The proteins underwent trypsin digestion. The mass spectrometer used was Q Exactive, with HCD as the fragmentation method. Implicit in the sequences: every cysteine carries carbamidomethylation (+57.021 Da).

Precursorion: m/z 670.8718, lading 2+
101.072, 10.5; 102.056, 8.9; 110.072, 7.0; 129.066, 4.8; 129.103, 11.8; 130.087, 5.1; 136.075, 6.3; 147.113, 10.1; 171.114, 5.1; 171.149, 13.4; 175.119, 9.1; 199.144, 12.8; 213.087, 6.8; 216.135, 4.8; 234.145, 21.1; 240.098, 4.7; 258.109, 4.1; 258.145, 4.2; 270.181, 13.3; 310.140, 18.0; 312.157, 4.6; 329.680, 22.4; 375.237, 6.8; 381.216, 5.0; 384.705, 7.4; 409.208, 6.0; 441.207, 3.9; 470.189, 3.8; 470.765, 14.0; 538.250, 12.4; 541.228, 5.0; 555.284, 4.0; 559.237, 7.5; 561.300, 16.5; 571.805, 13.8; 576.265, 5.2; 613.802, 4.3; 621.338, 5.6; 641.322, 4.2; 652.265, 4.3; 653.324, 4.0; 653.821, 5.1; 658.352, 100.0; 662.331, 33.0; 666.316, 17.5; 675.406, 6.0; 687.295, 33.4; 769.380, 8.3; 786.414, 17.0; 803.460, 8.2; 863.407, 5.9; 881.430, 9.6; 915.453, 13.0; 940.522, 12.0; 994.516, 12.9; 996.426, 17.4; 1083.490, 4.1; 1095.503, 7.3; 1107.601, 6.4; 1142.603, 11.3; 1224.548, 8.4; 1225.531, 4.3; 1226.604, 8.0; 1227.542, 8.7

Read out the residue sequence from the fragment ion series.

The precursor sits at m/z 670.8718 with charge 2+, so the neutral mass is 1339.729 Da.

The y ladder begins at 19.018 (water plus a proton) and is read from the C-terminus:
y1 147.113: +128.095 = K
y2 234.145: +87.032 = S
y ion 675.406: +441.261 = an unread stretch
y ion 803.460: +128.054 = Q
y ion 940.522: +137.062 = H
y ion 1142.603: +202.081 = a gap (could be A + M, or T + T, in either order)
Intact peptide (MH+) less the final y ion: 198.13 = a mass that would fit V + V

The b ladder begins at 1.007 (a proton) and is read from the N-terminus:
b2 199.144: +198.137 = a mass that would fit V + V
b3 270.181: +71.037 = A
b ion 881.430: +611.249 = an unread stretch
b ion 994.516: +113.086 = L/I
b ion 1107.601: +113.085 = L/I
Subtracting water and the last b ion from MH+: 215.12 = a gap (could be K + S, in either order)

Given the precursor mass, the b ion at 270.181 and the y ion at 940.522 break bonds that are 131.04 apart: M
Given the precursor mass, the b ion at 881.430 and the y ion at 675.406 break bonds that are 215.09 apart: a gap (could be N + T, or Q + S, in either order)

From these steps alone: {198.137}AMHQ{215.09}LLSK. L = Leu or Ile.

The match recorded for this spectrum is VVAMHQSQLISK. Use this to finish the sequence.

198.137: VV, 198.137 by calculation
215.09: SQ, 215.091 by calculation
Total: 1339.728 Da calculated, 1339.729 Da from the precursor.

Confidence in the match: 99%
Ions assigned: y_1 147.113, y_2 234.145, y_6 675.406, y_7 803.460, y_8 940.522, y_8²⁺ 470.765, y_10 1142.603, y_10²⁺ 571.805, y_11²⁺ 621.338, b_2 199.144, b_3 270.181, b_8 881.430, b_9 994.516, b_10 1107.601, y_1-H2O 129.103, y_1-NH3 130.087, y_2-H2O 216.135, a_2 171.149, Q immonium 101.072, H immonium 110.072